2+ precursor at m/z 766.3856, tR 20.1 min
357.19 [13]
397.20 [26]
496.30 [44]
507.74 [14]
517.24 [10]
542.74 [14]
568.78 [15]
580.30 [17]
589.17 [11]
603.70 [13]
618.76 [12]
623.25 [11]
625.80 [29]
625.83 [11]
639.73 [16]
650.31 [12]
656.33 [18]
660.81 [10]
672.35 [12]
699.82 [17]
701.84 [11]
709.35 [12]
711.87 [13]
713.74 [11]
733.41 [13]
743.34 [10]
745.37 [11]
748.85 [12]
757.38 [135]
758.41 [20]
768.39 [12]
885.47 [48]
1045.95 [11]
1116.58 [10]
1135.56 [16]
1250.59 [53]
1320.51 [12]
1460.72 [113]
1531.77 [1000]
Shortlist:
1) APIDSYKTC(cam)HLAR, probability 0.99
Mods: carbamidomethylation on C9; Chemical formula: C66H106N20O20S; Calculated monoisotopic mass: 1530.7613 Da; Explained intensity: 80%; Backbone bonds with an ion: 7 of 12; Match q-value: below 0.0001; Precursor neutral mass: 1530.757 Da; Residues the ladder does not order: P2-I3, S5-Y6, H10-R13
Peak labels:
1531.77  precursor
757.38  y6
1460.72  y12
1250.59  y10
885.47  y7
496.30  y4
625.80  y10++
397.20  b4
656.33  y5
1135.56  y9

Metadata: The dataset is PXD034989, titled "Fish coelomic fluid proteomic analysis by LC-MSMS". Proteins were proteolysed with trypsin. Instrument = timsTOF Pro.